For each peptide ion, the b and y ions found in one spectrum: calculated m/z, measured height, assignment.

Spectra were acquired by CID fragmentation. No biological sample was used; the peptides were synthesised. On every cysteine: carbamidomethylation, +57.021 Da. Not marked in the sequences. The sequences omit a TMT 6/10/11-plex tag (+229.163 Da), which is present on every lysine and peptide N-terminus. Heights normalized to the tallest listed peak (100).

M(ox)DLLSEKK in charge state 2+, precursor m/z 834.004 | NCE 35
492.233	33	b2
588.392	100	y6²⁺
733.534	67	y2
1175.776	67	y6

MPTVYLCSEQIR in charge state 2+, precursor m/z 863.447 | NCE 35
288.203	2	y2
361.211	34	b1
416.262	6	y3
458.263	2	b2
545.304	2	y4
559.311	5	b3
632.336	5	y5
658.380	11	b4
683.345	6	y11²⁺
792.367	11	y6
821.443	16	b5
905.451	8	y7
934.527	9	b6
1068.514	20	y8
1094.558	6	b7
1167.583	5	y9
1181.590	2	b8
1268.630	5	y10
1310.632	8	b9
1365.683	100	y11
1438.691	2	b10
1551.775	5	b11

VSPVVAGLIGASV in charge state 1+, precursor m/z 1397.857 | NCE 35
416.271	6	b2
513.323	1	b3
612.392	25	b4
711.460	43	b5
782.497	39	b6
839.519	52	b7
952.603	100	b8
982.593	2	y11
1065.687	93	b9
1069.625	2	y12
1122.708	50	b10
1193.745	57	b11
1280.778	32	b12

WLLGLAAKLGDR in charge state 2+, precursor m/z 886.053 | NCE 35
347.167	2	y3
416.250	38	b1
444.777	1	y6²⁺
460.251	5	y4
529.334	47	b2
565.348	2	y9²⁺
621.890	3	y10²⁺
642.418	35	b3
656.431	11	b8²⁺
678.432	6	y11²⁺
699.439	27	b4
712.973	11	b9²⁺
741.484	8	b10²⁺
798.997	100	b11²⁺
812.523	30	b5
817.509	9	y5
888.546	2	y6
954.597	9	b7
959.584	25	y7
1072.668	11	y8
1129.689	58	y9
1242.773	36	y10
1311.855	7	b8
1355.857	28	y11
1424.939	5	b9
1481.961	2	b10
1596.988	44	b11

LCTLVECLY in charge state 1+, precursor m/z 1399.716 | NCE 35
503.285	12	b2
604.333	24	b3
717.417	57	b4
816.485	82	b5
945.528	89	b6
1057.469	1	y8
1105.558	99	b7
1218.642	100	b8

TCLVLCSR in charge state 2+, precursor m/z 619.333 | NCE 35
175.119	2	y1
262.151	6	y2
331.218	12	b1
422.182	9	y3
491.249	19	b2
535.266	23	y4
604.333	49	b3
634.334	22	y5
703.401	100	b4
747.418	23	y6
816.485	86	b5
907.449	55	y7
976.516	26	b6
1063.548	15	b7

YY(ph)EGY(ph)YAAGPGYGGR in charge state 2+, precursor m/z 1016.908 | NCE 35
289.162	8	y3
332.164	2	y7²⁺
393.234	10	b1
403.201	3	y9²⁺
452.225	2	y4
484.733	2	y10²⁺
509.247	18	y5
606.248	39	y11²⁺
606.299	9	y6
636.263	15	b2
663.321	20	y7
699.280	4	y13²⁺
734.358	14	y8
765.306	7	b3
805.395	12	y9
820.795	2	y14²⁺
822.327	10	b4
968.458	100	y10
1065.357	100	b5
1211.488	29	y11
1228.420	58	b6
1268.510	18	y12
1299.457	45	b7
1370.495	68	b8
1397.552	1	y13
1427.516	41	b9
1524.569	7	b10
1581.590	6	b11
1640.582	5	y14
1744.653	2	b12
1801.675	16	b13
1858.696	1	b14

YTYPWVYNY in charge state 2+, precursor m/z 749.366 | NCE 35
296.124	12	y2
393.234	2	b1
459.187	30	y3
494.281	3	b2
558.256	9	y4
657.345	54	b3
841.388	34	y6
940.477	35	b5
1004.451	2	y7
1039.545	100	b6
1105.499	1	y8
1202.608	34	b7
1316.651	2	b8

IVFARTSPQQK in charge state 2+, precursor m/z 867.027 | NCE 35
343.254	39	b1
376.276	32	y1
442.323	35	b2
504.334	19	y2
537.317	7	y7²⁺
572.835	4	y8²⁺
589.391	28	b3
615.364	9	b9²⁺
632.393	7	y3
646.370	9	y9²⁺
660.428	25	b4
679.393	24	b10²⁺
695.904	19	y10²⁺
729.446	100	y4
816.478	65	y5
917.525	51	y6
1004.609	47	b7
1073.626	16	y7
1101.662	1	b8
1144.664	22	y8
1229.720	24	b9
1291.732	39	y9
1357.779	35	b10
1390.800	60	y10

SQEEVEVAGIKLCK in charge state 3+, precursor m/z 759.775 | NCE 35
317.202	11	b1
376.276	30	y1
445.261	13	b2
503.828	43	y4²⁺
536.306	53	y2
560.370	19	y5²⁺
574.303	30	b3
588.881	100	y6²⁺
624.399	61	y7²⁺
649.390	53	y3
673.933	49	y8²⁺
703.346	45	b4
738.455	40	y9²⁺
787.989	47	y10²⁺
802.414	27	b5
814.967	85	b11²⁺
852.510	44	y11²⁺
871.509	58	b12²⁺
917.031	32	y12²⁺
931.457	70	b6
951.524	30	b13²⁺
981.061	21	y13²⁺
1006.648	31	y4
1030.525	33	b7
1101.562	32	b8
1119.732	5	y5
1158.584	19	b9
1176.754	37	y6
1247.791	15	y7
1271.668	13	b10
1346.859	8	y8
1475.902	3	y9
1574.970	1	y10
1742.010	1	b12